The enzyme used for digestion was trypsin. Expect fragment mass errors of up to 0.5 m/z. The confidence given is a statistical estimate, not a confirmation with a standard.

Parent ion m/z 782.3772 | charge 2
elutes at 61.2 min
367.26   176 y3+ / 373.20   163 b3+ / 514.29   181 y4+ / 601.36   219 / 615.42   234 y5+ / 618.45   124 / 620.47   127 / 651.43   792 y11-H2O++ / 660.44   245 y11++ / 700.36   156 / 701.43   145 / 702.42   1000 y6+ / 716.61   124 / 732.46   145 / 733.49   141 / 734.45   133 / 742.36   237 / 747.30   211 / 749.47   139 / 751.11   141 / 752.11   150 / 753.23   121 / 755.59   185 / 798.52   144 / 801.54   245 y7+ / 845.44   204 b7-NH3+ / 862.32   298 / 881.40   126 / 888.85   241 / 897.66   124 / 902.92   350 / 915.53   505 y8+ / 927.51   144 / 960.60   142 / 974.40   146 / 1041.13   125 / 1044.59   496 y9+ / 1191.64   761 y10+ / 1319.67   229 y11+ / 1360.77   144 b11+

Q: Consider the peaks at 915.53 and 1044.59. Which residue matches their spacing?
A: Measured gap 129.06 versus residue mass 129.04: a match to glutamate (E).

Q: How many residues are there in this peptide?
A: 13 amino acid residues.

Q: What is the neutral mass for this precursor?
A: By the relation M = (m/z − 1.00728) × 2, M is 1562.740 Da.

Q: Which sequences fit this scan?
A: {"MLQFENVSTFYGK": "99%"}

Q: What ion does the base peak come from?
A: You are looking at y6+ at m/z 702.42, which corresponds to the last 6 residues (STFYGK), charge 1+.